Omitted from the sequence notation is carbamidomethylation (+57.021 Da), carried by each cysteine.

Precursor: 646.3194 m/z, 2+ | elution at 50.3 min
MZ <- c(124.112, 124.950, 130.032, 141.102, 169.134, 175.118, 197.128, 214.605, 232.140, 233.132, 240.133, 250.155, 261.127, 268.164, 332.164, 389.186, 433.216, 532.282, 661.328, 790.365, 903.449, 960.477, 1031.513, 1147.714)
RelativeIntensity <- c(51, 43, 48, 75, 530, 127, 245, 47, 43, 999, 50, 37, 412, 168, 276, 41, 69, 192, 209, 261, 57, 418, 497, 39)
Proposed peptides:
  M(ox)LAGLEEVNSGR, 0.99
PTMs: oxidation on M1
Elemental formula: C52H90N16O20S
Error: +0.3 ppm
Explained intensity: 81%
Backbone bonds with an ion: 9 of 11
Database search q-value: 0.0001
Residues whose order the peaks leave open: M1-L2, N9-S10
Peak labels: 175.118 y(1), 197.128 b(2)-CH4SO, 232.140 y(2), 233.132 a(2), 261.127 b(2), 268.164 b(3)-CH4SO, 332.164 b(3), 389.186 b(4), 433.216 y(4), 532.282 y(5), 661.328 y(6), 790.365 y(7), 903.449 y(8), 960.477 y(9), 1031.513 y(10)

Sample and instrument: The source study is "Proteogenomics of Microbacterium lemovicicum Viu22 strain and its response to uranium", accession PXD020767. The origin of the sample is Microbacterium sp. LEw-1055. Proteins separated by SDS-PAGE, bands sliced and digested with trypsin; peptides analysed by nanoLC-MS/MS on a Q Exactive HF with a 180-min gradient. Sample conditions: strain: Viu22. Protein cleavage by trypsin. Instrument for these spectra: Q Exactive HF.